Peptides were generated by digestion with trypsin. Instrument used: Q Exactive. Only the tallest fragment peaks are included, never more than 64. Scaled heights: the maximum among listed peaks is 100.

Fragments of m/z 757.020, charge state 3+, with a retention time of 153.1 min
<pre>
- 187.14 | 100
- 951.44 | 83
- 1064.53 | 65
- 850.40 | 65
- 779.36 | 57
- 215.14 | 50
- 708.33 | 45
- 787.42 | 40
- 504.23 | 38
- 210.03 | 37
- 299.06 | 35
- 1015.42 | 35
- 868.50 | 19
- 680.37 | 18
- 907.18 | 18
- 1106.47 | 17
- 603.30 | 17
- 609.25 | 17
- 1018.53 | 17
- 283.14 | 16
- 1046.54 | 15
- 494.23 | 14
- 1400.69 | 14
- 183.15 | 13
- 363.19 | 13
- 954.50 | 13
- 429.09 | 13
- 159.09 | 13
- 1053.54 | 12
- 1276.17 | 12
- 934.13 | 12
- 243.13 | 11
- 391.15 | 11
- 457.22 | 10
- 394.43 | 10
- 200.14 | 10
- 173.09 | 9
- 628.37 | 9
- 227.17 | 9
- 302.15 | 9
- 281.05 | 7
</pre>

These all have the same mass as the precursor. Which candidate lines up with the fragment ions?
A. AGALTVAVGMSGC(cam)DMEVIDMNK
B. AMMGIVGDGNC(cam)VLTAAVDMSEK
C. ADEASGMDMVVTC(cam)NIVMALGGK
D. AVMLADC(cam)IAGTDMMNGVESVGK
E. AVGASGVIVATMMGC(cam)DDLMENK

Option: B; peptide: AMMGIVGDGNC(cam)VLTAAVDMSEK. b and y ions matched to peaks: 0 for A, 11 for B, 0 for C, 1 for D and 0 for E.

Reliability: secure
Fragment assignments: y3 (363.19), y4 (494.23), y5 (609.25), y6 (708.33), y7 (779.36), y8 (850.40), y9 (951.44), y10 (1064.53), b4 (391.15), b5 (504.23), b6 (603.30), y3-H2O(2+) (173.09), internal LT-CO (187.14), internal LT (215.14), internal MGI (302.15)